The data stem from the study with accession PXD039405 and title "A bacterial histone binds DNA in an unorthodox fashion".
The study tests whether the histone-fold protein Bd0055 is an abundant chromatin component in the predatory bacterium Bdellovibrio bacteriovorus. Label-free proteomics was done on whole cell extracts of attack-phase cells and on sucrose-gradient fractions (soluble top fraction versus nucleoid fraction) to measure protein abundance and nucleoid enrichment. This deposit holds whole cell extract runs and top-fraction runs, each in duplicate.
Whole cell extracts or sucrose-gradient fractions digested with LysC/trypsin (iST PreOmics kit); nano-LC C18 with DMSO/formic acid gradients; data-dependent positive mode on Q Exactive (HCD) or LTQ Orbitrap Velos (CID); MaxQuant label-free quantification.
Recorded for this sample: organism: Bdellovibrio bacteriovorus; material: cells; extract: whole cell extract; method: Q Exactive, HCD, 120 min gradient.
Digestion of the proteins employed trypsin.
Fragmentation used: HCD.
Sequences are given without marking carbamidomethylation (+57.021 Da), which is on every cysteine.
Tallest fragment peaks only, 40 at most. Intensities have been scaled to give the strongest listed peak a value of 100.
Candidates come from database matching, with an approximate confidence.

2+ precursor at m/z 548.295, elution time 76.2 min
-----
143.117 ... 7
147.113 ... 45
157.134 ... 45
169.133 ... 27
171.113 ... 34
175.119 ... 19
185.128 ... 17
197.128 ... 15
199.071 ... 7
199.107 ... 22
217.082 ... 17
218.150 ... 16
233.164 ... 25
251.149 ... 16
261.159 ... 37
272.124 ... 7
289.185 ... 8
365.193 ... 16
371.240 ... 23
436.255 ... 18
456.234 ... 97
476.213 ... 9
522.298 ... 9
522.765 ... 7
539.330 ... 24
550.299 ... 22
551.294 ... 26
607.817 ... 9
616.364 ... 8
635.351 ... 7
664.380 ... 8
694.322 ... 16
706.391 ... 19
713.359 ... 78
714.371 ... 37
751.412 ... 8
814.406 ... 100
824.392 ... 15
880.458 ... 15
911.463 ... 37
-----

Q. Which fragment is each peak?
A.
m/z 147.113: y1+ +K
m/z 218.150: y2+ +A
m/z 289.185: y3+ +A
m/z 436.255: y4+ +F
m/z 550.299: y5+ +N
m/z 713.359: y6+ +Y
m/z 814.406: y7+ +T
m/z 911.463: y8+ +P
m/z 456.234: y8++
m/z 185.128: b2+ +LA
m/z 157.134: a2+
m/z 171.113: internal PT-CO
m/z 199.107: internal PT
m/z 476.213: internal PTYN
m/z 694.322: internal PTYNFA

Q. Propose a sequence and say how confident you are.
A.
  LAPTYNFAAK (prob. 0.99)

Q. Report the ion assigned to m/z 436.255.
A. It is y4+ at m/z 436.255: the last 4 residues (FAAK), charge 1+.

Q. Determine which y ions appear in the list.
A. y1, y2, y3, y4, y5, y6, y7 and y8.